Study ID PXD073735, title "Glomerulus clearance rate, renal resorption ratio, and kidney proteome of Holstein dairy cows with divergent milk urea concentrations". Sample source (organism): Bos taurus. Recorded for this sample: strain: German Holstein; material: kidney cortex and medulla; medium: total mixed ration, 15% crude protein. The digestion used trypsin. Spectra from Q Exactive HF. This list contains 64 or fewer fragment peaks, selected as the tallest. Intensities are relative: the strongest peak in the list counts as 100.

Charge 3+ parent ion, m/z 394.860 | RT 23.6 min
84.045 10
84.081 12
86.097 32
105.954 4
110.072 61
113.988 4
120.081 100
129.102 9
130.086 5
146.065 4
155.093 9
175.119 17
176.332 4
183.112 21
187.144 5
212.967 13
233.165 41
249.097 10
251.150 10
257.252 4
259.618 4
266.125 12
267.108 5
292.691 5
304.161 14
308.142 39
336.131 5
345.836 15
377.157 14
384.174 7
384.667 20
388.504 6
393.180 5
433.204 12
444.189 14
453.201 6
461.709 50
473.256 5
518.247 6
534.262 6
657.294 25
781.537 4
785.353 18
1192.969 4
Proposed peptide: FLHQSHEER, secure, 99%
Calculated mass: 1181.5578 Da
Share of listed intensity explained: 76%
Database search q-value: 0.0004
Precursor neutral mass: 1181.558 Da
Termini: one end was not made by the enzyme
Peak annotations: y1 at 175.119, y2 at 304.161, y3 at 433.204, y5 at 657.294, y6 at 785.353, y6²⁺ at 393.180, y7²⁺ at 461.709, y7³⁺ at 308.142, y8²⁺ at 518.247, y8³⁺ at 345.836, y6-H2O²⁺ at 384.174, y6-NH3²⁺ at 384.667, y7-NH3²⁺ at 453.201, a2 at 233.165, int HE-H2O at 249.097, int LH at 251.150, int HQ at 266.125, int HE at 267.108, immonium E-H2O at 84.045, immonium L/I at 86.097, immonium H at 110.072, immonium F at 120.081